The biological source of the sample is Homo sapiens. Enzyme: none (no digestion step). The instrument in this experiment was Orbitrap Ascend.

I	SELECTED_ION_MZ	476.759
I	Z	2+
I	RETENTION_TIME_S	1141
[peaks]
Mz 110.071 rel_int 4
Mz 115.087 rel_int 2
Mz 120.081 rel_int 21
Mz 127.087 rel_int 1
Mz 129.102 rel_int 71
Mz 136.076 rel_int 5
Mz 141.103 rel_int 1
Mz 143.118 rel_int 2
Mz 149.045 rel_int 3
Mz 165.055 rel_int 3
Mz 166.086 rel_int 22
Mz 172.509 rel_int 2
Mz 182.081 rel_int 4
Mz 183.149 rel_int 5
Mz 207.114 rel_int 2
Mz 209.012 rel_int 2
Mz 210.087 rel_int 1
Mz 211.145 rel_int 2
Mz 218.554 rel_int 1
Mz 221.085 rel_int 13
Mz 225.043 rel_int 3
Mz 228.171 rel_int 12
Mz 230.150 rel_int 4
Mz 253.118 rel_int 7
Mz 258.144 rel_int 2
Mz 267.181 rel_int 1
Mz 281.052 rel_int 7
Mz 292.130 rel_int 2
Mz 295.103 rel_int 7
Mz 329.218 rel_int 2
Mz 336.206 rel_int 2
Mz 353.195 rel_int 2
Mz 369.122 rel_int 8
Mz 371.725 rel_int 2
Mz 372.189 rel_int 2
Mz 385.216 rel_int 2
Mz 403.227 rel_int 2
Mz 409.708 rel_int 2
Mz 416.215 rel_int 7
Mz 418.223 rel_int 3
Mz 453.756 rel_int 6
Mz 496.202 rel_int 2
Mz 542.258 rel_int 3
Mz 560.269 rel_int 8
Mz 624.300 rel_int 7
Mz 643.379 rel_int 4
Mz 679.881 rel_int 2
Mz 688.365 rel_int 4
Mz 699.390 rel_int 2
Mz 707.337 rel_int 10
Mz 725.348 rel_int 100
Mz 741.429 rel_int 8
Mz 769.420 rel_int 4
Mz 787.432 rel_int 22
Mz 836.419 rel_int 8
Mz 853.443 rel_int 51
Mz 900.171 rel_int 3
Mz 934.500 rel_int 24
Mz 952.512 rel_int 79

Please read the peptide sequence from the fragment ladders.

The neutral mass of the precursor (m/z 476.759, 2+) is 951.503 Da.

With water plus a proton (19.018) as the starting point, the y ladder from the C-terminus reads:
y1 166.086: +147.068 = F
y2 253.118: +87.032 = S
y(n) 496.202: +243.084 = a gap consistent with D + Q, or E + N, or G + W
y(n) 624.300: +128.098 = K
y(n) 725.348: +101.048 = T
y(n) 853.443: +128.095 = K
Remaining mass between the last y ion and MH+: 99.07 = V

Stepping through the b ions from the N-terminus, beginning from a proton (1.007):
b2 228.171: +227.164 = a gap consistent with K + V
b3 329.218: +101.047 = T
b(n) 643.379: +314.161 = a gap consistent with K + W
b(n) 787.432: +144.053 = a gap consistent with G + S
Gap between the last b ion and the whole peptide (MH+, less water): 147.07 = F

Between the cleavages of b 643.379 and y 496.202, by the precursor mass: 186.06 = a gap consistent with W, or A + D, or E + G
Between the cleavages of b 643.379 and y 253.118, by the precursor mass: 57.02 = G

Result: VKTK{186.06}GSF, incomplete where a mass is shown.

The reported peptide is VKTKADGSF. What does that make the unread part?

AD accounts for the 186.06 gap (calc. 186.064).
The peptide's calculated mass is 951.503 Da.

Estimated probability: 99%
Fragment matches: y1 166.086; y2 253.118; y5 496.202; y6 624.300; y7 725.348; y8 853.443; b2 228.171; b3 329.218; b6 643.379; b8 787.432; y3-H2O 292.130; y7-H2O 707.337; y8-NH3 836.419; y8-H2O++ 418.223; b2-NH3 211.145; b8-H2O 769.420; b8-H2O++ 385.216; parent 952.512; internal KT 230.150; internal KADG 372.189; internal TKAD 416.215; Imm-F 120.081